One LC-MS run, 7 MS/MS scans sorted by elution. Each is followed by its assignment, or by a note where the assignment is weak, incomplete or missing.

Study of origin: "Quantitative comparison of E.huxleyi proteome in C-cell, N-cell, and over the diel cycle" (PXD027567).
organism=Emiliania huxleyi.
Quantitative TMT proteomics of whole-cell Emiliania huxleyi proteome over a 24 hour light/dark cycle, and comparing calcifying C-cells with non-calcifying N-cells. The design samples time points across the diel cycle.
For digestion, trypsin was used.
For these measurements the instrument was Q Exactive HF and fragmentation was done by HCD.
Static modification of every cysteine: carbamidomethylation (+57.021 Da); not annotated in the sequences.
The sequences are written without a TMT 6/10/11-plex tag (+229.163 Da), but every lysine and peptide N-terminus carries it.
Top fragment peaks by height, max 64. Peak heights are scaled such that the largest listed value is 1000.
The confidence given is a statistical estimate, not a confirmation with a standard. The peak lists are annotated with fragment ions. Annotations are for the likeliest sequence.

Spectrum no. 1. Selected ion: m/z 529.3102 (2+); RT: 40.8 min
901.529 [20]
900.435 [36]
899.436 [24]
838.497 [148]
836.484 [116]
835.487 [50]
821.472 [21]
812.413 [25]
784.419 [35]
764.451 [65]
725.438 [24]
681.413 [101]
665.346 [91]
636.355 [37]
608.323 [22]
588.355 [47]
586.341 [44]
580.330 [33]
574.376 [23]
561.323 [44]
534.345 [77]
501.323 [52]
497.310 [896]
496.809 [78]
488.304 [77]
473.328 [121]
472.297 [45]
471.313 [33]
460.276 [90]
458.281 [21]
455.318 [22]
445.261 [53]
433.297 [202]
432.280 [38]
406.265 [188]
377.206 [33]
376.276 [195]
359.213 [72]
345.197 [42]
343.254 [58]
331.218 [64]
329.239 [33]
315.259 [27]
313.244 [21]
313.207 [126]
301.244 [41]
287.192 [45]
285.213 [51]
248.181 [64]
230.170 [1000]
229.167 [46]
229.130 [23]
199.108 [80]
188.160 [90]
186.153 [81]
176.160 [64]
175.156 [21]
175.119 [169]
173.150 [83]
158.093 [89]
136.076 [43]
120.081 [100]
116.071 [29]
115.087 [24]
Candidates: unidentified

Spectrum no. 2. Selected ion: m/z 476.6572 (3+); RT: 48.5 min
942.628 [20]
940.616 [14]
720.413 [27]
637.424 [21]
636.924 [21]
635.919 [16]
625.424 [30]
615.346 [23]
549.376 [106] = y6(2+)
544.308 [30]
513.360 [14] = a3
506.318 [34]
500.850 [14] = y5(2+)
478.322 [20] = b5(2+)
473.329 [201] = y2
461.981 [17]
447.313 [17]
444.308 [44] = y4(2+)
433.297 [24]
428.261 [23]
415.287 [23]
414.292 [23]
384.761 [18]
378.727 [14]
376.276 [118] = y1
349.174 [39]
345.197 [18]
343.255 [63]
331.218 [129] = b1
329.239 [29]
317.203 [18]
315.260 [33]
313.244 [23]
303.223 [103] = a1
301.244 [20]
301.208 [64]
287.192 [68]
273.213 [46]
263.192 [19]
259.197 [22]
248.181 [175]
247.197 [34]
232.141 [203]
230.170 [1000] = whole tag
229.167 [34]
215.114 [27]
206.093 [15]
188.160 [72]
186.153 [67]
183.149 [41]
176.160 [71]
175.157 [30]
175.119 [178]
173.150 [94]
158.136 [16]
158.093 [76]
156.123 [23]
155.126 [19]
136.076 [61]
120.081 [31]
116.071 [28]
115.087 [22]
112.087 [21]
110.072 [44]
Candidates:
* TPIGKPK, probability 85%
Modified residues: only the fixed ones
Matched intensity: 44%
Residues whose order the peaks leave open: G4-K5

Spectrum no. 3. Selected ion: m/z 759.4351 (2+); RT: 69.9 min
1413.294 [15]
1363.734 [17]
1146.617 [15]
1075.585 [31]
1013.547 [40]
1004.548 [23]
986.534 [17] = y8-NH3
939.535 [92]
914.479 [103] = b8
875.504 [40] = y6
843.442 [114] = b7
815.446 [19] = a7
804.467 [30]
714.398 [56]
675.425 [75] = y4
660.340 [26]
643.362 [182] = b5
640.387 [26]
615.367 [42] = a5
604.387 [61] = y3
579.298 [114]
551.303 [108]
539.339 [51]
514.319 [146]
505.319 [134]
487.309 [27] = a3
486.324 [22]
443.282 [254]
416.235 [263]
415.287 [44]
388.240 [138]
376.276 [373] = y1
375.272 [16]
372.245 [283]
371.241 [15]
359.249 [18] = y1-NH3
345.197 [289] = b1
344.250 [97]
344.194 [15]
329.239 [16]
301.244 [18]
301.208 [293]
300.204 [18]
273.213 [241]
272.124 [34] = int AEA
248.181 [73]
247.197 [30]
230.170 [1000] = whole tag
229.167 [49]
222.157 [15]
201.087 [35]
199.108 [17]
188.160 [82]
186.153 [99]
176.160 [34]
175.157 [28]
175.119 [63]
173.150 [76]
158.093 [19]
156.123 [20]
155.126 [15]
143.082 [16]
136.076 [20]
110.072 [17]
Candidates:
* DVAGAEAALDK, probability 40%
* DVAGAAEALDK, probability 25%
The order of two neighbouring residues is in doubt.

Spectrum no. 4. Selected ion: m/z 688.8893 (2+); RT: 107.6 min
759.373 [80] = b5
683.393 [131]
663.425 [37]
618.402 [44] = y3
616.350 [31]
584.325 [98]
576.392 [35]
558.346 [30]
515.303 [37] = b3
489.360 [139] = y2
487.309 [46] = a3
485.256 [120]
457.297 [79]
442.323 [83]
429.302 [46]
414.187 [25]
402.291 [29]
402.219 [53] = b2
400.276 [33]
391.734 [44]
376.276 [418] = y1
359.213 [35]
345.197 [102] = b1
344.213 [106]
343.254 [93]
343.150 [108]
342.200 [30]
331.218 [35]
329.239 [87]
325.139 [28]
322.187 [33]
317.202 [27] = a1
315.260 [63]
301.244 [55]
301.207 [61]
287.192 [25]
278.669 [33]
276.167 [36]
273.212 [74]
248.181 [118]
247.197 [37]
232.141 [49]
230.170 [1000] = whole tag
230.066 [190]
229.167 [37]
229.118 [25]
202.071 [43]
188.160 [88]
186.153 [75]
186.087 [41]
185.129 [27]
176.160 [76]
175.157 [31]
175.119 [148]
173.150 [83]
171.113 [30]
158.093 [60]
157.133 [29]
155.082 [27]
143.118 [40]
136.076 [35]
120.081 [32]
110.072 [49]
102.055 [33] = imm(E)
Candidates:
* DGLEDELK, probability 50%
* VADEDELK, probability 15%
The evidence is split between these peptides.

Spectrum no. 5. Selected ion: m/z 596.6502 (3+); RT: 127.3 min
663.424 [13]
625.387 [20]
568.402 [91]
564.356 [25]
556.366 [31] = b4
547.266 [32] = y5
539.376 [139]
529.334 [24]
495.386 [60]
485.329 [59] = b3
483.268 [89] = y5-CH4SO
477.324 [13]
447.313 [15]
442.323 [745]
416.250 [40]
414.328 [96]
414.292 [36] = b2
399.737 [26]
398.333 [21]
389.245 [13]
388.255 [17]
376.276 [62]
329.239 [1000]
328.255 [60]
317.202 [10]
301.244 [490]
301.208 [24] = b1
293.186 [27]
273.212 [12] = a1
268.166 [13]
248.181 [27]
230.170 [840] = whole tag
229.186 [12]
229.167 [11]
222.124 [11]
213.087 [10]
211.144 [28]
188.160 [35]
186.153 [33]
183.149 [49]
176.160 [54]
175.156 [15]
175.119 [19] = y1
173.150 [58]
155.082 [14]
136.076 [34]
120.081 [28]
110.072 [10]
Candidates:
* ALAACTPLVDPGM[+15.9949]AR, probability 25%

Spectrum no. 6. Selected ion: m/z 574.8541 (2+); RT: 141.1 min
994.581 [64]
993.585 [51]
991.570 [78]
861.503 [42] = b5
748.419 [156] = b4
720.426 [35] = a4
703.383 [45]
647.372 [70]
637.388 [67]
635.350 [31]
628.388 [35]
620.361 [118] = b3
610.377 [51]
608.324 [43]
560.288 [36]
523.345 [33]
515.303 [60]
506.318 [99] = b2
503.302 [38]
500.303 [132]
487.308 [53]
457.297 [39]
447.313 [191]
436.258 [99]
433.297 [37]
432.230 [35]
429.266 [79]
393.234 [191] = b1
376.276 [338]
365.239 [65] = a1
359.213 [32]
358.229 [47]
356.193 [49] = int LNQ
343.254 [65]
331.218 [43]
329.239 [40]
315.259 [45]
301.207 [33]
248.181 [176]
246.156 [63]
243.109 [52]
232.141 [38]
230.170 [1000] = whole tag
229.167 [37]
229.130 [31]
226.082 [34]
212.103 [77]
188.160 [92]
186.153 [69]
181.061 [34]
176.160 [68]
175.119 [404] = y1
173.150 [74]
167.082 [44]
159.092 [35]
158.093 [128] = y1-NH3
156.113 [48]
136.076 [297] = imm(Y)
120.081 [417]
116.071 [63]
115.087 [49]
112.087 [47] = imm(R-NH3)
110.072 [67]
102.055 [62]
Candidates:
* YLNQLLR, probability 75%

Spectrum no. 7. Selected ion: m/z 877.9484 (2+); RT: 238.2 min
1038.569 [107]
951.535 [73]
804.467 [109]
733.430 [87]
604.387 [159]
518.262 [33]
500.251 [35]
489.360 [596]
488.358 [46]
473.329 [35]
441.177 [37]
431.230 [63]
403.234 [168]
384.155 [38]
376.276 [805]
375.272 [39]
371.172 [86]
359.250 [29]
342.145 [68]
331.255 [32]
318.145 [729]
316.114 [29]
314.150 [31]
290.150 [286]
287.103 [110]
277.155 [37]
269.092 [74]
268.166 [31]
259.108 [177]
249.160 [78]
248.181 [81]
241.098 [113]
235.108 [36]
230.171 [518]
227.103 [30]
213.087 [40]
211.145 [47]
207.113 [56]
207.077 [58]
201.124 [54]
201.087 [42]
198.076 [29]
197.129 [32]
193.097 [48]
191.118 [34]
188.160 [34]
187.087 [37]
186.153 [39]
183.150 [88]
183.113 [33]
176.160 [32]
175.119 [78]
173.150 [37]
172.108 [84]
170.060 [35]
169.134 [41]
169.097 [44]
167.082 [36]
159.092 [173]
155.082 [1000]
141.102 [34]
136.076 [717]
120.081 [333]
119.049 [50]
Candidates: unassigned